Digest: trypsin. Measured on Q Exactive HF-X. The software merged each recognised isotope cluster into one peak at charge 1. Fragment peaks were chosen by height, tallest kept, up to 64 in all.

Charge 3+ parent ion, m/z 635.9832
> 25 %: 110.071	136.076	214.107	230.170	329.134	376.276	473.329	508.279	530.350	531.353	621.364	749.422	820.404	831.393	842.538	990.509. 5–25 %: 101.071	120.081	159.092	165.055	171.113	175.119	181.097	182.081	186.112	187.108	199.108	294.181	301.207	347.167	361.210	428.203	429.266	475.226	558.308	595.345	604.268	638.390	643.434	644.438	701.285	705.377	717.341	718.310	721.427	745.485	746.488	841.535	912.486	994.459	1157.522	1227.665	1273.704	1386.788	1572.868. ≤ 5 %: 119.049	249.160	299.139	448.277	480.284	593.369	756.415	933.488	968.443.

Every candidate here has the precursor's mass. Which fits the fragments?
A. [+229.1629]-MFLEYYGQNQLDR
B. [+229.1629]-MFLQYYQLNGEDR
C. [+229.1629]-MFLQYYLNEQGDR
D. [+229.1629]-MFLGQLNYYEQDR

Best fit: C
Matched b and y ions: 4 for A, 9 for B, 13 for C and 4 for D.

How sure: high
Identified fragments: immonium Q 101.07 | immonium F 120.08 | immonium Y 136.08 | y1 175.12 | intact tag 230.17 | y3 347.17 | b1 361.21 | y4 475.23 | a2 480.28 | b2 508.28 | a3 593.37 | y5 604.27 | b3 621.36 | y6-NH3 701.29 | y6 718.31 | a4 721.43 | b4 749.42 | y7 831.39 | b5 912.49 | y8 994.46 | y9 1157.52